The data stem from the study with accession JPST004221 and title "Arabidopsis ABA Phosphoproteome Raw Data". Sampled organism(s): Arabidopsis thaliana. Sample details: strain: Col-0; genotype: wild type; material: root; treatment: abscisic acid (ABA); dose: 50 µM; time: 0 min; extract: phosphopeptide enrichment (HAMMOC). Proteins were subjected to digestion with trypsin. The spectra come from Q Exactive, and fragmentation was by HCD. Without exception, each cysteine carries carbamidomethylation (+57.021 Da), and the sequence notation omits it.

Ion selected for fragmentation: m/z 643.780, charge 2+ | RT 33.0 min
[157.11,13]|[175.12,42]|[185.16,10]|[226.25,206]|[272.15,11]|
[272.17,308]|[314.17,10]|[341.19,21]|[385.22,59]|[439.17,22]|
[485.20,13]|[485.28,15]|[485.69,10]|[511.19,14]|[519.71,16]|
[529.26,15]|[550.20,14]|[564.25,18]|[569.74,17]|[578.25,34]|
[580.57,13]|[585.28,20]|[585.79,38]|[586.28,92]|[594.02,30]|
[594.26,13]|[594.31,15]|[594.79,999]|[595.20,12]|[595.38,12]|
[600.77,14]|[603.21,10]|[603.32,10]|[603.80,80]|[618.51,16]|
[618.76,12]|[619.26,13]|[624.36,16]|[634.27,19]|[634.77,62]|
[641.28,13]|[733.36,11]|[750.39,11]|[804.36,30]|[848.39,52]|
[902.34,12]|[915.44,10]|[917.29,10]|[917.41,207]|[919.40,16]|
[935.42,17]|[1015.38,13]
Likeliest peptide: RLDFSNDS[Phospho]PR
Confidence: very high
Modifications: phosphorylation on S8 | Calculated mass: 1285.5452 Da | Intensity explained: 67% | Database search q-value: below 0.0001 | Protein match: Myosin-binding protein 7 (MYOB7, Q9FG14) | Protein's organism: Arabidopsis thaliana | Residues the ladder does not order: R1-D3, F4-N6
Fragment annotation:
| m/z | ion |
|---|---|
| 157.11 | y1-H2O |
| 175.12 | y1 |
| 272.17 | y2 |
| 341.19 | y3-H3PO4 |
| 385.22 | b3 |
| 439.17 | y3 |
| 594.79 | precursor-H3PO4++ |
| 634.77 | precursor-H2O++ |
| 733.36 | b6 |
| 804.36 | y7-H3PO4 |
| 848.39 | b7 |
| 902.34 | y7 |
| 917.41 | b8-H3PO4 |
| 919.40 | y8-H3PO4 |
| 1015.38 | b8 |